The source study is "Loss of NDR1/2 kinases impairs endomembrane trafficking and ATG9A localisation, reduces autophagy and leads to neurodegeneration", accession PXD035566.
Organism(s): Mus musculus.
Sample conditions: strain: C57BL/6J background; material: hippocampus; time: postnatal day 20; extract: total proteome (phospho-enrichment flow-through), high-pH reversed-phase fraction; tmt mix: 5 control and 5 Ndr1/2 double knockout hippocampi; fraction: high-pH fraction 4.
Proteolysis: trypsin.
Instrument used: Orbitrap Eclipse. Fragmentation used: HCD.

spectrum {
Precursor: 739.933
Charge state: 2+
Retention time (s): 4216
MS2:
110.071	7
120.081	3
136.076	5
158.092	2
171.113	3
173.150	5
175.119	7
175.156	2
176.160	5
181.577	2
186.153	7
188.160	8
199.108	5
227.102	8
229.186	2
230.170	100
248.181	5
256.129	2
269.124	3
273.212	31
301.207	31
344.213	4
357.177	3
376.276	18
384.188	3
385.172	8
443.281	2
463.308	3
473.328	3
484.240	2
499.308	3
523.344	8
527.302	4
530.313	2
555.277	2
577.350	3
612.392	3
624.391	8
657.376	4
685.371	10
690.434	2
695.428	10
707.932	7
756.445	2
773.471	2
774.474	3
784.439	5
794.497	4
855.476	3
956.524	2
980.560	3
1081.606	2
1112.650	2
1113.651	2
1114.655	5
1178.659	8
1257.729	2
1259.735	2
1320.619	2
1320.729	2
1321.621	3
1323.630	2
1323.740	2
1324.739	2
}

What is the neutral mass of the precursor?
1477.851 Da, where the mass equals 2 times (m/z − 1.00728).

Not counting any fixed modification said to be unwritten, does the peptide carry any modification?
Yes. Reportable: a TMT 6/10/11-plex tag on the N-terminus and a TMT 6/10/11-plex tag on K10.

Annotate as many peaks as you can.
376.28  y1 +K(tmt)
523.34  y2 +F
624.39  y3 +T
695.43  y4 +A
794.50  y5 +V
980.56  y7 +GE
1081.61  y8 +T
1178.66  y9 +P
301.21  b1 +(tmt)-A
499.31  b3 +PT
685.37  b5 +GE
784.44  b6 +V
855.48  b7 +A
956.52  b8 +T
273.21  a1
657.38  a5
756.45  a6
256.13  int PTG
357.18  int GEVA
385.17  int PTGE
484.24  int PTGEV
555.28  int PTGEVA
120.08  immonium F
230.17  tag ion

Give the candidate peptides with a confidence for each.
(tmt)-APTGEVATFK(tmt) (confidence 0.99)

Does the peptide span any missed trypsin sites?
It has none.

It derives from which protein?
Disco-interacting protein 2 homolog A (Dip2a, Q8BWT5), residues 419 to 428.